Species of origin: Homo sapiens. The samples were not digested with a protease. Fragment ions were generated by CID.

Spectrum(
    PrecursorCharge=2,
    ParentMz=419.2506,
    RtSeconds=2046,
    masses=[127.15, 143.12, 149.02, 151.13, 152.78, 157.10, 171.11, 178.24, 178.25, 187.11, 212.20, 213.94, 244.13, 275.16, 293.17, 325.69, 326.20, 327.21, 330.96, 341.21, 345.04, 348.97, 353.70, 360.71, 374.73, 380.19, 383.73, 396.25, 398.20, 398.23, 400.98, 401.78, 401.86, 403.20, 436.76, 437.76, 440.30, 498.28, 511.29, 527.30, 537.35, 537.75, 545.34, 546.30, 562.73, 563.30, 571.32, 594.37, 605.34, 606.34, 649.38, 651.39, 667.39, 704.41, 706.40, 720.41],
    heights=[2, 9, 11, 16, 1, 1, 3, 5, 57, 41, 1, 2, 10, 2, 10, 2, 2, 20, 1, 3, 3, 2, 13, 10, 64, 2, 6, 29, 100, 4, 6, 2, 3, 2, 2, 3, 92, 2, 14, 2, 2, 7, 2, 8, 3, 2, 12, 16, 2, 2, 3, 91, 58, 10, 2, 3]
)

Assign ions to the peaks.
143.12 (a2) | 171.11 (b2) | 187.11 (y2) | 244.13 (y3) | 326.20 (b7^2) | 327.21 (b3) | 374.73 (b8^2) | 383.73 (y8^2) | 398.20 (y5) | 440.30 (b4) | 511.29 (y6) | 537.35 (b5) | 594.37 (b6) | 651.39 (b7) | 667.39 (y7)

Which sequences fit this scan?
- AVRIPGGPA, probability 99%

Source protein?
Furin (FURIN, P09958), residues 35 to 43.

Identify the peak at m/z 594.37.
What appears at m/z 594.37 is b6, namely the first 6 residues (AVRIPG), charge 1+.

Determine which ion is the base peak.
m/z 398.20 is identified as y5, representing the last 5 residues (PGGPA), charge 1+.

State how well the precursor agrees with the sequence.
The calculated m/z is 419.2507, so the error is -0.2 ppm.